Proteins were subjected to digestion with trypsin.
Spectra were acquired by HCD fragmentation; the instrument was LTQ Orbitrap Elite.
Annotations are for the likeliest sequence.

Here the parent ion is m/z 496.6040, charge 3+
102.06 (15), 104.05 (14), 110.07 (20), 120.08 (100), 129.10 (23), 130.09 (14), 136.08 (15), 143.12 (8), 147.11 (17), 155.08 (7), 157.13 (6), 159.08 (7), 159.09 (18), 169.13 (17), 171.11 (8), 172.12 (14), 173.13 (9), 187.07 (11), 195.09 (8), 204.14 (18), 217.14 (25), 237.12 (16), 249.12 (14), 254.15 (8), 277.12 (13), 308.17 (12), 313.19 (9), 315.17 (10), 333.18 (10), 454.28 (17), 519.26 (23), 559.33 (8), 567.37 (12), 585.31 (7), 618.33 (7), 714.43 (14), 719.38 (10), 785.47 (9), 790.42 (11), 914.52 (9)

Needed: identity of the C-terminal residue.
K, that is, lysine.

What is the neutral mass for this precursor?
1486.790 Da [(m/z − 1.00728) × 3].

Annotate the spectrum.
* 147.11 = y(1)
* 204.14 = y(2)
* 333.18 = y(3)
* 519.26 = y(4)
* 618.33 = y(5)
* 719.38 = y(6)
* 790.42 = y(7)
* 585.31 = b(6)
* 129.10 = y(1)-H2O
* 130.09 = y(1)-NH3
* 315.17 = y(3)-H2O
* 217.14 = a(2)
* 254.15 = internal GPV
* 102.06 = E immonium
* 104.05 = M immonium
* 159.09 = W immonium

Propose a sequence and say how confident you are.
MLSGPVLATVWEGK - confident